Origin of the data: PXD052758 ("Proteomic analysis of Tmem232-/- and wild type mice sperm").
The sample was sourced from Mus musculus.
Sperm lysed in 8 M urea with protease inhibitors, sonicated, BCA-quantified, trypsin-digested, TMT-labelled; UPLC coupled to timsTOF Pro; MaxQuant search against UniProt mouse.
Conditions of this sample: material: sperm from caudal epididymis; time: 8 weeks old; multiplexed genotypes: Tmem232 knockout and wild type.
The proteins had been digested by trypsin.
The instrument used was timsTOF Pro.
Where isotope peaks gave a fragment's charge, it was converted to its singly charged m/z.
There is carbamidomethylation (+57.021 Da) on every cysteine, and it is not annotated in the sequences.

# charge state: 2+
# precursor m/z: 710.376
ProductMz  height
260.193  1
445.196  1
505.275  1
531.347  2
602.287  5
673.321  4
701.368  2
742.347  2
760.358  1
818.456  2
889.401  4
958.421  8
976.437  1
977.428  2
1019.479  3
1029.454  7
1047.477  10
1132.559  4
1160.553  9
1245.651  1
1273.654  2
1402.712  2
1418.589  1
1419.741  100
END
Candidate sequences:
* RATTGDASESALLK 0.99
Modified residues: none; Chemical formula: C58H102N18O23; Share of listed intensity explained: 96%; Backbone bonds with an ion: 8 of 13; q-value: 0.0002; From protein: Sodium/potassium-transporting ATPase subunit alpha-4 (Atp1a4, Q9WV27); Residues: 456-469; Precursor neutral mass: 1418.737 Da
Explained peaks: [(260.193, "y2"), (531.347, "y5"), (818.456, "y8"), (602.287, "b6"), (673.321, "b7"), (760.358, "b8"), (889.401, "b9"), (445.196, "b9++"), (976.437, "b10"), (1047.477, "b11"), (1160.553, "b12"), (1273.654, "b13"), (1245.651, "y13-H2O"), (742.347, "b8-H2O"), (958.421, "b10-H2O"), (1029.454, "b11-H2O"), (1019.479, "a11"), (1132.559, "a12"), (701.368, "precursor-H2O++"), (1419.741, "precursor")]